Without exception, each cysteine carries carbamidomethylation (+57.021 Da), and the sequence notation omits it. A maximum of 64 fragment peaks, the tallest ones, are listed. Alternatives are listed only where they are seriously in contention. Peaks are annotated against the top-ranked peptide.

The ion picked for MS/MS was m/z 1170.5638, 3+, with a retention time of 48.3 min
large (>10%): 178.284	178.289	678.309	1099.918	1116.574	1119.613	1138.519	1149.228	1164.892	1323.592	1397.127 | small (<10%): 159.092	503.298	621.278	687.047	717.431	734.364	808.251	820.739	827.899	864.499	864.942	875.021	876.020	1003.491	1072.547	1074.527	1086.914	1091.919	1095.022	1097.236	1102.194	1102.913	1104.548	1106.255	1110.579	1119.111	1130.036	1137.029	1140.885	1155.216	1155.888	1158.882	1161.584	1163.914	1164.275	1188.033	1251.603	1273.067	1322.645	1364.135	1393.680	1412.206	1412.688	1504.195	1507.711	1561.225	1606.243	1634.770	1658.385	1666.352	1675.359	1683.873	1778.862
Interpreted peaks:
678.31 → y5
1138.52 → y9
1251.60 → y10 +I
1322.65 → y11 +A
1393.68 → y12 +A
1507.71 → y13 +N
827.90 → y14^2 +F
1273.07 → y22^2
1323.59 → y23^2 +T
1397.13 → y24^2 +F
1504.20 → y26^2 +TL
503.30 → b4
717.43 → b6 +TL
864.50 → b7 +F
1130.04 → b20^2
1003.49 → y8-64
1074.53 → y9-64
1149.23 → precursor-64^3
1164.89 → precursor-17^3
159.09 → imm W
Shortlist:
1) KNFITLFTGNETSDTWFNAAIAM(ox)NKPW(diox)SEK (doubtful, 35%)

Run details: Organism(s): Escherichia coli. The sample: fraction: peptide SEC fraction 6. Protease used: trypsin. Mass spectrometer: Orbitrap Fusion Lumos. Fragmentation method: HCD.